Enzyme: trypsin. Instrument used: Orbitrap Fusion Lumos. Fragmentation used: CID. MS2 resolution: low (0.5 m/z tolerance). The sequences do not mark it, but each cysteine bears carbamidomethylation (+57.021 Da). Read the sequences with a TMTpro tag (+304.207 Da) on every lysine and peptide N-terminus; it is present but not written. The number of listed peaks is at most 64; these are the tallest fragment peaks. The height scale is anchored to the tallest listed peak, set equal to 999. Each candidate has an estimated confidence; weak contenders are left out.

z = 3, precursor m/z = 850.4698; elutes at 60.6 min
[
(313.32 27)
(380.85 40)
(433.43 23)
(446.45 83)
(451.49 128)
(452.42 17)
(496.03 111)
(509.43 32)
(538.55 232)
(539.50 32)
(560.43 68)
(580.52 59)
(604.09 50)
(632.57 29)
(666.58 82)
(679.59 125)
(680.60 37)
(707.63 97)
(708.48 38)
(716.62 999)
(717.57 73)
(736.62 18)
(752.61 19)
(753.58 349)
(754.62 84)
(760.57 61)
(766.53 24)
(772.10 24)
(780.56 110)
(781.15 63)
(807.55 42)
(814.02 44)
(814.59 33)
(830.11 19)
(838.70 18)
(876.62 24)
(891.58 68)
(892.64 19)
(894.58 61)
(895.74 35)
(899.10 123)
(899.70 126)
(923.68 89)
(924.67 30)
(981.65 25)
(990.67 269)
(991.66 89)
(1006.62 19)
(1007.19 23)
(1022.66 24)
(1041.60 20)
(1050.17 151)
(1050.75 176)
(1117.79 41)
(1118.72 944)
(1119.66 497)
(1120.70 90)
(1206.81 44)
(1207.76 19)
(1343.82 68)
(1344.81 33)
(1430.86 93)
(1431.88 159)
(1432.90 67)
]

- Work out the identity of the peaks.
  451.49: y1 +K, 538.55: y2 +S, 666.58: y3 +Q, 753.58: y4 +S, 923.68: y6 +AV, 1022.66: y7 +V, 1206.81: y9 +SP, 604.09: y9++, 1431.88: y11 +PQ, 716.62: y11++, 780.56: y12++ +Q, 632.57: b3 +QAQ, 760.57: b4 +Q, 891.58: b5 +M, 446.45: b5++, 990.67: b6 +V, 496.03: b6++, 1118.72: b7 +Q, 1343.82: b9 +PQ, 1430.86: b10 +S, 814.02: b12++ +PV, 899.10: b14++ +AV, 1050.17: b17++ or y17-H2O++, 452.42: y1 isotope, 539.50: y2 isotope, 754.62: y4 isotope, 892.64: b5 isotope, 924.67: y6 isotope, 991.66: b6 isotope, 1119.66: b7 isotope, 1207.76: y9 isotope, 1344.81: b9 isotope, 1432.90: y11 isotope

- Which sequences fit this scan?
  QAQQMVQPQSPVAVSQSK
Confidence: 99%